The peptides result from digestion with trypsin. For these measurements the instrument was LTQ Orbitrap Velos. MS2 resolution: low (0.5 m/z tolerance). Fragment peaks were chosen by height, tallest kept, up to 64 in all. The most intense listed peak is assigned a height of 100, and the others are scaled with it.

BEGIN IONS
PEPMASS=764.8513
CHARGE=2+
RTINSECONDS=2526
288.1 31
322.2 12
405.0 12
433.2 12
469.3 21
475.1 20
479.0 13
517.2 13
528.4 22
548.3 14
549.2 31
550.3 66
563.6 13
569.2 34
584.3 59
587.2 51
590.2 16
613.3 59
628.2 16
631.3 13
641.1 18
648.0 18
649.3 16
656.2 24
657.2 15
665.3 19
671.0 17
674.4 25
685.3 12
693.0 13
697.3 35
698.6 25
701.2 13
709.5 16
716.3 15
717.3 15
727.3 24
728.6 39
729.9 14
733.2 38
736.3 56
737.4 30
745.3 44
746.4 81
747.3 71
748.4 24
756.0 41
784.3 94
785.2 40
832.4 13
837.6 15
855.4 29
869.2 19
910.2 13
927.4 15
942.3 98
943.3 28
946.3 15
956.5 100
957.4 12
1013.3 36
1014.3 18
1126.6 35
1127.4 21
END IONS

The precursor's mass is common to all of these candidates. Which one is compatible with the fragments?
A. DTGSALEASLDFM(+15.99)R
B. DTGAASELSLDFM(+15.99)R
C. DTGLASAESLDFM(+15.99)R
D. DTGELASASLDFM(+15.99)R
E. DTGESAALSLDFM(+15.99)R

It's D: DTGELASASLDFM(+15.99)R. b and y ions matched to peaks: 12 for A, 9 for B, 9 for C, 16 for D and 11 for E.

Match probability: 0.99
Labelled peaks:
942.3  y8
784.3  y6
584.3  y4
587.2  b6
745.3  b8
756.0  prec-H2O++
785.2  y6 13C
1013.3  y9
1126.6  y10
697.3  y5
569.2  b6-H2O
855.4  y7
943.3  y8 13C
727.3  b8-H2O
656.2  b7-H2O
1127.4  y10 13C
1014.3  y9 13C
717.3  a8
927.4  b10-H2O
832.4  b9
322.2  y2